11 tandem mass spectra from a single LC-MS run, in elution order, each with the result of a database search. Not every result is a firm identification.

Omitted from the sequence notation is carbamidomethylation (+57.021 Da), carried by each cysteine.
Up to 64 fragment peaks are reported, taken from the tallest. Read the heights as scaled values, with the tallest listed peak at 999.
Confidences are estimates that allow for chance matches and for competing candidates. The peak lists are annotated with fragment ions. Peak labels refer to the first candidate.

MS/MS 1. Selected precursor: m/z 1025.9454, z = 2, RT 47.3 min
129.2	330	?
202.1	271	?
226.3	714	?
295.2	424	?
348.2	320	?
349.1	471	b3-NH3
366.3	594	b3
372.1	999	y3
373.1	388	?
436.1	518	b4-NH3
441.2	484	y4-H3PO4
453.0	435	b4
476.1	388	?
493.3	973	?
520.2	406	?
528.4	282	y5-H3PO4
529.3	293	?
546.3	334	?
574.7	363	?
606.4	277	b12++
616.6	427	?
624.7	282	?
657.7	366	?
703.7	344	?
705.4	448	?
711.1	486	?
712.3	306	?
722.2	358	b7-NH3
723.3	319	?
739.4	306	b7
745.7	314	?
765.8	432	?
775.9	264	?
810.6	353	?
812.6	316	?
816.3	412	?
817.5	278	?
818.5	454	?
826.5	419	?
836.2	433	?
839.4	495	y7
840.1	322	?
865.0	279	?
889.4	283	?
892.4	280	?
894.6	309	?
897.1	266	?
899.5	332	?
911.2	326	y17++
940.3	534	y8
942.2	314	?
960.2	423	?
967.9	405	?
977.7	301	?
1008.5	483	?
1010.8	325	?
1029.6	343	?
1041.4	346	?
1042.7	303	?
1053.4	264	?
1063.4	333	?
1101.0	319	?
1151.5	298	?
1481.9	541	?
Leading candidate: NNHSNTAADNATNVSS(+79.97)PQK selected as M+1, 65%; else NNHSNTAADNAT(+79.97)NVSSPQK selected as M+1, 25%; else NNHSNTAADNATNVS(+79.97)SPQK selected as M+1, 5%
Localization is not certain.

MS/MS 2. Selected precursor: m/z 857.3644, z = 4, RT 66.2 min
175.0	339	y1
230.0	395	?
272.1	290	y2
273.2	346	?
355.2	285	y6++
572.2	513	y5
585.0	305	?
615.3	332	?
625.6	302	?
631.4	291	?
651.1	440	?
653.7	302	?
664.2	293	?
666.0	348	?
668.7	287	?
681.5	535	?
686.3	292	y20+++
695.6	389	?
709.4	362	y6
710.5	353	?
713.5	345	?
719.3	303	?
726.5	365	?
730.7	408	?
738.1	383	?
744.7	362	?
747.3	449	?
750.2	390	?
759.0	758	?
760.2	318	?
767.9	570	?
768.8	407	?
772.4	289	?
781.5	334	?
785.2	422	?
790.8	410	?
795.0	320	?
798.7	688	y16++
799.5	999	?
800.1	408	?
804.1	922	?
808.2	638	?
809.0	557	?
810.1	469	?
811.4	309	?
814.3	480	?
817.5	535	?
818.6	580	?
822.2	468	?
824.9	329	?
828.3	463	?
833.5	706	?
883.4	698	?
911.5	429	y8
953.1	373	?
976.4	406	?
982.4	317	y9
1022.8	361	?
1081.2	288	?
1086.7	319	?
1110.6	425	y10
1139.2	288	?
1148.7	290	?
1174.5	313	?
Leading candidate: EDERS(+79.97)AGDDNLSGHS(+79.97)VPSSGSAQATTHQTAPR selected as M+1, 40%; else EDERS(+79.97)AGDDNLS(+79.97)GHSVPSSGSAQATTHQTAPR selected as M+1, 35%; else EDERS(+79.97)AGDDNLSGHSVPSSGS(+79.97)AQATTHQTAPR selected as M+1, 5%; else EDERS(+79.97)AGDDNLSGHSVPS(+79.97)SGSAQATTHQTAPR selected as M+1, 5%
Localization is not certain.

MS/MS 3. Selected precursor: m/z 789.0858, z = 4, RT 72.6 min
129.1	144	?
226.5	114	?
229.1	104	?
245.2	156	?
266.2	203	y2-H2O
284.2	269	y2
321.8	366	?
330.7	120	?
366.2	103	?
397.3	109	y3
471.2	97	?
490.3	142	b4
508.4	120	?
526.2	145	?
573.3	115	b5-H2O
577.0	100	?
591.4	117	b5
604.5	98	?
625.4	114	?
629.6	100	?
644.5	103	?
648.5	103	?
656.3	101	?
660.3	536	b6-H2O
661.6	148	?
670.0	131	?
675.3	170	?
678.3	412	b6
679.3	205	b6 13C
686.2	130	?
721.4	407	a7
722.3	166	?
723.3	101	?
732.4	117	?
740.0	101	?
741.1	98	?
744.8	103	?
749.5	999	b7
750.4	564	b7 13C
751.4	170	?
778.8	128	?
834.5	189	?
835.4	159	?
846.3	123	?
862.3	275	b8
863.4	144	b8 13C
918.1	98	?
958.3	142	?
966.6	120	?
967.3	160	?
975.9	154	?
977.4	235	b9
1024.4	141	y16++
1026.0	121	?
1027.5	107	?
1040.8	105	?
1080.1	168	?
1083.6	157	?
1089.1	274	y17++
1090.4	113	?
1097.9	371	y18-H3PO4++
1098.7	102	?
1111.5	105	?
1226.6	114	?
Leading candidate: RVFSTSAIDEDN(+0.98)ENEHQDDT(+79.97)EDQIHK, 65%; else RVFSTSAIDEDNEN(+0.98)EHQDDT(+79.97)EDQIHK, 20%

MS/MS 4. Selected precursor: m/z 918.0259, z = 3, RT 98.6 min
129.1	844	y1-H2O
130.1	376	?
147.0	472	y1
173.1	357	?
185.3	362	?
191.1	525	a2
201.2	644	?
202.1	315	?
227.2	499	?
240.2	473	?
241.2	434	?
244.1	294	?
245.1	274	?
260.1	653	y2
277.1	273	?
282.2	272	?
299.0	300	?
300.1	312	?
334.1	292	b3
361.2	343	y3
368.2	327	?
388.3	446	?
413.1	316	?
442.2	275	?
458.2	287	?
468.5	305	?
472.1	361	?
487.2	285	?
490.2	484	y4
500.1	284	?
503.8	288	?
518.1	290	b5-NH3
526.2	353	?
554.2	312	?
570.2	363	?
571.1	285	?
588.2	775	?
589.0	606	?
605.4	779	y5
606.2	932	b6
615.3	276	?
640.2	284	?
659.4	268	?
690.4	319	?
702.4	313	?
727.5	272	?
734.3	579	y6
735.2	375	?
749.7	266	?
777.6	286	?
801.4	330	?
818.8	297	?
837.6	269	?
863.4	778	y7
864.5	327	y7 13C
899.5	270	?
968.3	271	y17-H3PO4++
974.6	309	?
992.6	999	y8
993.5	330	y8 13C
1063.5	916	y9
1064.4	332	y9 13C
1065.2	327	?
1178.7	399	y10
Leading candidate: SMDSNAIAEEQDS(+79.97)DDAEEEDETLK selected as M+1, 95%
Residues the ladder does not order: S1-D3, S4-A6, I7-D14

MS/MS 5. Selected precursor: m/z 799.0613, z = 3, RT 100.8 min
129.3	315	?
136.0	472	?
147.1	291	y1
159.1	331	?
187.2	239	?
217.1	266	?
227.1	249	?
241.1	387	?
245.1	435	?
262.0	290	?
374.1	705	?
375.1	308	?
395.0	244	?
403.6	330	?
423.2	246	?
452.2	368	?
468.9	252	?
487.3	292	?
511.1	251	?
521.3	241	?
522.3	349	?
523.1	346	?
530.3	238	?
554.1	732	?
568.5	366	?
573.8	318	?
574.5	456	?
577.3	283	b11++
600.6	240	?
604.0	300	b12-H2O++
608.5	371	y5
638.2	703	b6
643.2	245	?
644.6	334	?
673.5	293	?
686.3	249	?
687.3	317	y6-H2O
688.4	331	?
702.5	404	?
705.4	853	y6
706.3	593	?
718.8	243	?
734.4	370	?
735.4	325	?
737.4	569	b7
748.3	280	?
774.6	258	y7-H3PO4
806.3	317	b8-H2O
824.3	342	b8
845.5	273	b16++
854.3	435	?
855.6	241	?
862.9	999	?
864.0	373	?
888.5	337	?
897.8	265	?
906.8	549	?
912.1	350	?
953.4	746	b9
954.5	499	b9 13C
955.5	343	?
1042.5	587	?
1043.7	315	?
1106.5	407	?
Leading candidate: HGINTDVSELSAANLS(+79.97)PPLNHK selected as M+1, 95%
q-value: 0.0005; Residues the ladder does not order: H1-D6, L10-S11, A12-S16, P18-H21

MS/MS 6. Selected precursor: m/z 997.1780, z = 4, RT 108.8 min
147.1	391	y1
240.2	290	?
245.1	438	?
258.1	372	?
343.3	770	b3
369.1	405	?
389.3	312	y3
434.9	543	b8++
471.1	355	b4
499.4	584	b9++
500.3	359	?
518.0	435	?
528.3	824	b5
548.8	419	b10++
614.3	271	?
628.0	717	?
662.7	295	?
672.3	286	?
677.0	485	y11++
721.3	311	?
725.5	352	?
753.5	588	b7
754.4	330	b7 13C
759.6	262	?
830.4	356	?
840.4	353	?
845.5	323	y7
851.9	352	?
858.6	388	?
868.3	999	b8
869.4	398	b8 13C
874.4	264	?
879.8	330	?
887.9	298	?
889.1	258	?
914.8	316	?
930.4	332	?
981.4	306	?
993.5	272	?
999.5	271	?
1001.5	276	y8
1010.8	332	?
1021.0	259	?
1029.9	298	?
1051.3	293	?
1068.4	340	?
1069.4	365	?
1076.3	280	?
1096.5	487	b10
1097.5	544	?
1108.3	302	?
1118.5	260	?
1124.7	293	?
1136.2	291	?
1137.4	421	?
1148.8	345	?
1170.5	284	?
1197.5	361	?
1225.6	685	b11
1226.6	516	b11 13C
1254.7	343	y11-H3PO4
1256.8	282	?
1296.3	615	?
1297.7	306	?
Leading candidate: RADQGPQDEVEATQM(+15.99)NDLTS(+79.97)AIS(+79.97)PSS(+79.97)RQAQELEK, 35%; else RADQGPQDEVEATQM(+15.99)NDLT(+79.97)SAIS(+79.97)PSS(+79.97)RQAQELEK, 20%; else RADQGPQDEVEATQM(+15.99)NDLTS(+79.97)AIS(+79.97)PS(+79.97)SRQAQELEK, 15%; else RADQGPQDEVEATQM(+15.99)NDLT(+79.97)SAIS(+79.97)PS(+79.97)SRQAQELEK, 10%
Localization is not certain.

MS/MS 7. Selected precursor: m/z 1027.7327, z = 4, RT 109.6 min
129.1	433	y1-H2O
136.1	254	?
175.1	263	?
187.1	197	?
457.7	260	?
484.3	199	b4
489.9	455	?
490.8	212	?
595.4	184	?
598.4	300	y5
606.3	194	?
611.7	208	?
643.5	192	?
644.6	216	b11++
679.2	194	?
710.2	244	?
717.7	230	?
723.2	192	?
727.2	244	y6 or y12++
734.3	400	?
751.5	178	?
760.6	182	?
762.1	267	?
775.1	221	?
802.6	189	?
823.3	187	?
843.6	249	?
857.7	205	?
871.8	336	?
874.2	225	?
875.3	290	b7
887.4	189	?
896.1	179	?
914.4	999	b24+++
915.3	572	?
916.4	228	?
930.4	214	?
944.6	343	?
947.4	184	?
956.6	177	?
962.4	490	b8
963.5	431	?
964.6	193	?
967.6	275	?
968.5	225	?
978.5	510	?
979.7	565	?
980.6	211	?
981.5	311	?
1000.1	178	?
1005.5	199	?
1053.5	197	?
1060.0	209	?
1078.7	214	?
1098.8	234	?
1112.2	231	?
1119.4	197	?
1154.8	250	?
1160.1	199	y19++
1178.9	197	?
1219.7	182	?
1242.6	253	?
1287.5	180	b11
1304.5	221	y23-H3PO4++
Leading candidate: KLLEEFDSPIDNGNESDVQTEHRSES(+79.97)EVDEPLQLK selected as M+1, 45%; else KLLEEFDSPIDNGNESDVQTEHRS(+79.97)ESEVDEPLQLK selected as M+1, 25%; else KLLEEFDSPIDNGNESDVQT(+79.97)EHRSESEVDEPLQLK selected as M+1, 15%; else KLLEEFDSPIDNGNES(+79.97)DVQTEHRSESEVDEPLQLK selected as M+1, 5%
Localization is not certain.

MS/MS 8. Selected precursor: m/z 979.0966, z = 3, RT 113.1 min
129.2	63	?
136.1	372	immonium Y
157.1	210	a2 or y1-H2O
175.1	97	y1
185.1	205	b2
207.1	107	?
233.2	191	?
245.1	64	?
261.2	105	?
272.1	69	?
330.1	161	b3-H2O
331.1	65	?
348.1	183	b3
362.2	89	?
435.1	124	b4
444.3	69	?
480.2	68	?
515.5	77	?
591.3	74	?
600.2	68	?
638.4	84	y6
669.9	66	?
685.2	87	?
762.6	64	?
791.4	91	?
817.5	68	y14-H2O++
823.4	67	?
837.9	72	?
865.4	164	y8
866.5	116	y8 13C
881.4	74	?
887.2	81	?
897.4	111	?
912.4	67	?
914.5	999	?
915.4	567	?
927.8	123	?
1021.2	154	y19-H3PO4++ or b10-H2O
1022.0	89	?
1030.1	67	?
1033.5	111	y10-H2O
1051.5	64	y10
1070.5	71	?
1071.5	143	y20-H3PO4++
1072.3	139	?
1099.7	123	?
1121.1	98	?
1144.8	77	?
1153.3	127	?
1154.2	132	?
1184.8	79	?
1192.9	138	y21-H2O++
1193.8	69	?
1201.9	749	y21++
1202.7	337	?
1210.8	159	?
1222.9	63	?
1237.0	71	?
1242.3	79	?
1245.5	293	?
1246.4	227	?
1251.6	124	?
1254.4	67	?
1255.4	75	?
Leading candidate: SPYSPYTGEGMLYNRS(+79.97)ADNLMASSSR selected as M+1, 80%

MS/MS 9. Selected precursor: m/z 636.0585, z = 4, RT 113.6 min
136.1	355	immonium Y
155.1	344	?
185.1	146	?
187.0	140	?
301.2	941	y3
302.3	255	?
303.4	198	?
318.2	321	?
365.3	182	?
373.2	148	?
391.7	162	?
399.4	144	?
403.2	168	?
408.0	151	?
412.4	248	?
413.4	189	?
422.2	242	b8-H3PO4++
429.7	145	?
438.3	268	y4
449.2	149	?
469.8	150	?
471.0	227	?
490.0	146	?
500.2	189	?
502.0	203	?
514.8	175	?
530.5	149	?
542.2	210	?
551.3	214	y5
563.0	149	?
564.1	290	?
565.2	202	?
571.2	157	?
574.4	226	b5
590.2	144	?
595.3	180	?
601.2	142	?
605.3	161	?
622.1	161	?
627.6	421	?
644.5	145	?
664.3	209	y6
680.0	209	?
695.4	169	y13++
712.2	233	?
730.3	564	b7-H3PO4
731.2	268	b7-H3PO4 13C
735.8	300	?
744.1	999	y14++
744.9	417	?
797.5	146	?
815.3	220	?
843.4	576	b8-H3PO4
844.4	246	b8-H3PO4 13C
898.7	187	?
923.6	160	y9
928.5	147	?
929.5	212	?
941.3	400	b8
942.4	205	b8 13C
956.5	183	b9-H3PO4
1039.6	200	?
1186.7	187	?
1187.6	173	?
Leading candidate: SRTNDS(+79.97)SLLPGYMDSATLLHPGK selected as M+1, 55%; else SRTNDSS(+79.97)LLPGYMDSATLLHPGK selected as M+1, 15%; else S(+79.97)RTNDSSLLPGYMDSATLLHPGK selected as M+1, 15%
Localization is not certain.

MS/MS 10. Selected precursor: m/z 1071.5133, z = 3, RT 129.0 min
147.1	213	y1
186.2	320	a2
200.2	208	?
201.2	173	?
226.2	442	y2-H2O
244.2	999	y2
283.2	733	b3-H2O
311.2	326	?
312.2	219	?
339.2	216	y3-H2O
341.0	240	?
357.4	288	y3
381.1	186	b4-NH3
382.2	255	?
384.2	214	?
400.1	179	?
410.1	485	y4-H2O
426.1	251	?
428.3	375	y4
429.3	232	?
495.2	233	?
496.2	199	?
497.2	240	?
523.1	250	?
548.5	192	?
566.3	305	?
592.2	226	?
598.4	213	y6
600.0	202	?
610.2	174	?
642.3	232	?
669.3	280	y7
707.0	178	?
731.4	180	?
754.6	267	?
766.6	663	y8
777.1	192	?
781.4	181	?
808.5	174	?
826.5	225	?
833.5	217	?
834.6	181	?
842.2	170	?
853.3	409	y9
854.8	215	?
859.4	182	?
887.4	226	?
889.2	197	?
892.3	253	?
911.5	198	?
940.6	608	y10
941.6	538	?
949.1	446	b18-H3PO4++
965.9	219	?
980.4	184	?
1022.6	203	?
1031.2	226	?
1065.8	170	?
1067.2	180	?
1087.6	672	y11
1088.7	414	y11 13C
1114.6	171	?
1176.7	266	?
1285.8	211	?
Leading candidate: NVSPTTNLRVESN(+0.98)GDT(+79.97)NNMFSSPAGLALPK, 45%; else NVSPTTNLRVESNGDT(+79.97)N(+0.98)NMFSSPAGLALPK, 10%; else NVSPTTNLRVESNGDT(+79.97)NN(+0.98)MFSSPAGLALPK, 10%; else NVS(+79.97)PTTNLRVESNGDTNNMFSSPAGLALPK selected as M+1, 10%

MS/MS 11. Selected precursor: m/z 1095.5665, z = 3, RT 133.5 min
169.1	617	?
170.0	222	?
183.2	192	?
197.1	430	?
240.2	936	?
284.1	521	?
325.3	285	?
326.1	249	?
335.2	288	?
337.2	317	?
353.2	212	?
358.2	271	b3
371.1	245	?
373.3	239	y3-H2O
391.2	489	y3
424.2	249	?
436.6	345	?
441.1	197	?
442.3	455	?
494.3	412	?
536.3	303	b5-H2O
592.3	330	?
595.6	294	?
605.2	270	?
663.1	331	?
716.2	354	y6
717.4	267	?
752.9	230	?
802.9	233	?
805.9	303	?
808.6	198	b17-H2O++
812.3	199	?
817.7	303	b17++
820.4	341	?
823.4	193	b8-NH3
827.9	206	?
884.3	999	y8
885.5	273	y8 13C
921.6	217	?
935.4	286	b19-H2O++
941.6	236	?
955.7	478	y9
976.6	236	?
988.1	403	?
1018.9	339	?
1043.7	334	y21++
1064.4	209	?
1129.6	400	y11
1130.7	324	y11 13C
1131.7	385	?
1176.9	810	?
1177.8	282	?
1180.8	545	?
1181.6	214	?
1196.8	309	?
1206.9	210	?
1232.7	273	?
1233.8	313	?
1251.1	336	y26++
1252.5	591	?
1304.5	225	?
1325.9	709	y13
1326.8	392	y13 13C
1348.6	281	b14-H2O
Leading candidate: DLEPVKTGGTTVPAAPVS(+79.97)SAPVSSAPAPLDPFK selected as M+1, 25%; else DLEPVKTGGTTVPAAPVSS(+79.97)APVSSAPAPLDPFK selected as M+1, 20%; else DLEPVKTGGTT(+79.97)VPAAPVSSAPVSSAPAPLDPFK selected as M+1, 20%; else DLEPVKTGGT(+79.97)TVPAAPVSSAPVSSAPAPLDPFK selected as M+1, 15%
Localization is not certain.

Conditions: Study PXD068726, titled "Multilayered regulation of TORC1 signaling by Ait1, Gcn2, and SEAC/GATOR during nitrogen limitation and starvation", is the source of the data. Sample origin: Saccharomyces cerevisiae. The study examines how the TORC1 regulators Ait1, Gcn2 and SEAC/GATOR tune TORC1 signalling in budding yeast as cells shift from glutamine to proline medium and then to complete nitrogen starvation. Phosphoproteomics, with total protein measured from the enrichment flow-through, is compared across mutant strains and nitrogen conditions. Enzymatic digestion was performed using trypsin. Instrument | Orbitrap Fusion Lumos. Low-resolution MS/MS; allow 0.5 m/z on fragment masses.